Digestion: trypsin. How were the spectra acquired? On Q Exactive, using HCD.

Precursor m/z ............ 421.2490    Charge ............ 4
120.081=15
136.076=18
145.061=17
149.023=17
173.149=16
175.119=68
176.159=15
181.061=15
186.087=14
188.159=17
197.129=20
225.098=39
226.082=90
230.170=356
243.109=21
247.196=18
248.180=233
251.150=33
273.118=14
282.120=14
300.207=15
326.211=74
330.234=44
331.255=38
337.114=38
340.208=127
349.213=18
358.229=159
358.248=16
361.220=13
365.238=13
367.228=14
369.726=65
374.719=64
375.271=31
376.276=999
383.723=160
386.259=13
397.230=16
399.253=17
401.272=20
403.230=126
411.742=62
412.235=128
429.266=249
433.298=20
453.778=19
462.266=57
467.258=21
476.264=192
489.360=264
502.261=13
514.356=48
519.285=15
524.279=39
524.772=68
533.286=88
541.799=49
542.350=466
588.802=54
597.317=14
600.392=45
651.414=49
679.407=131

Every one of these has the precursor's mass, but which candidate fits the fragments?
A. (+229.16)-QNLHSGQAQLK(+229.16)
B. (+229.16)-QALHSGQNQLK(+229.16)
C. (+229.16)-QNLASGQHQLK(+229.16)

B. The matched b and y ions number 5 for A, 12 for B and 5 for C.

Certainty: 0.99
Peak assignments:
m/z 145.061: int(SG)
m/z 186.087: int(GQ)
m/z 225.098: int(HS)
m/z 230.170: tag ion
m/z 243.109: int(QN)
m/z 251.150: int(LH)
m/z 273.118: int(SGQ)
m/z 282.120: int(HSG)
m/z 330.234: a1
m/z 340.208: b4^2+
m/z 358.229: b1
m/z 374.719: b5-H2O^2+
m/z 376.276: y1
m/z 383.723: b5^2+
m/z 401.272: a2
m/z 403.230: b6-H2O^2+
m/z 412.235: b6^2+
m/z 429.266: b2
m/z 467.258: b7-H2O^2+
m/z 476.264: b7^2+
m/z 489.360: y2
m/z 514.356: a3
m/z 524.279: b8-H2O^2+
m/z 524.772: b8-NH3^2+
m/z 533.286: b8^2+
m/z 542.350: b3
m/z 588.802: b9-NH3^2+
m/z 597.317: b9^2+
m/z 600.392: y3-NH3
m/z 651.414: a4
m/z 679.407: b4